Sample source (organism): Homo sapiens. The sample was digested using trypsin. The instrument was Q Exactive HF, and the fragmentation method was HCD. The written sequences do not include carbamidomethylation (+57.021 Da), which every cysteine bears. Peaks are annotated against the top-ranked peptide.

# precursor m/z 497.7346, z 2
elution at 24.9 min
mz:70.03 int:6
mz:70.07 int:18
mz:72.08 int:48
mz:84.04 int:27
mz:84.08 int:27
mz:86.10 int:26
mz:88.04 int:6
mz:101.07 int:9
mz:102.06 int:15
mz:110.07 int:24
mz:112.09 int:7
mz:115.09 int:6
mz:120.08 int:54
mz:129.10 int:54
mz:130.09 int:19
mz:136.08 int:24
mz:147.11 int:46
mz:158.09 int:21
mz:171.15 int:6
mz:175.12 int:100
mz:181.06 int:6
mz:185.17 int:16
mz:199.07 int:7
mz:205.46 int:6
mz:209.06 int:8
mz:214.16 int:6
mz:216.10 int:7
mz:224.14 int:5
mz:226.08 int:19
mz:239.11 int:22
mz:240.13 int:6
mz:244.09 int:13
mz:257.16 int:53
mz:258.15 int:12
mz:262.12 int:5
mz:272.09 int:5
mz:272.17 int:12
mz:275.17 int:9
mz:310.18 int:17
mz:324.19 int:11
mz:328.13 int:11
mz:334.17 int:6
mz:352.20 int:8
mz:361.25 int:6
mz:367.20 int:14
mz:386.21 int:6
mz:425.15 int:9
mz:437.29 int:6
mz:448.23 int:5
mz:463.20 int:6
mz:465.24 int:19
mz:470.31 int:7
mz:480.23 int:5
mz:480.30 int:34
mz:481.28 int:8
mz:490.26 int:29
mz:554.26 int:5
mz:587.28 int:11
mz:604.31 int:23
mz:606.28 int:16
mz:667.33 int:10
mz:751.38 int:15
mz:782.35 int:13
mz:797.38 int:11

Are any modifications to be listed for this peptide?
No, none.

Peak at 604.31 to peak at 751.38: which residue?
The distance between the peaks is 147.07, which fits the residue mass of phenylalanine (F), 147.07.

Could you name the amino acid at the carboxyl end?
Residue: lysine (K).

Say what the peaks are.
147.11 -> y(1); 275.17 -> y(2); 490.26 -> y(4); 604.31 -> y(5); 751.38 -> y(6); 244.09 -> b(2); 129.10 -> y(1)-H2O; 130.09 -> y(1)-NH3; 257.16 -> y(2)-H2O; 258.15 -> y(2)-NH3; 386.21 -> y(3)-NH3; 587.28 -> y(5)-NH3; 226.08 -> b(2)-H2O; 102.06 -> a(1); 216.10 -> a(2); 463.20 -> internal-NFNS; 84.04 -> imm. E-H2O; 84.08 -> imm. K-NH3; 101.07 -> imm. Q; 120.08 -> imm. F

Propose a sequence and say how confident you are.
ENFNSQQK
P(correct): 99%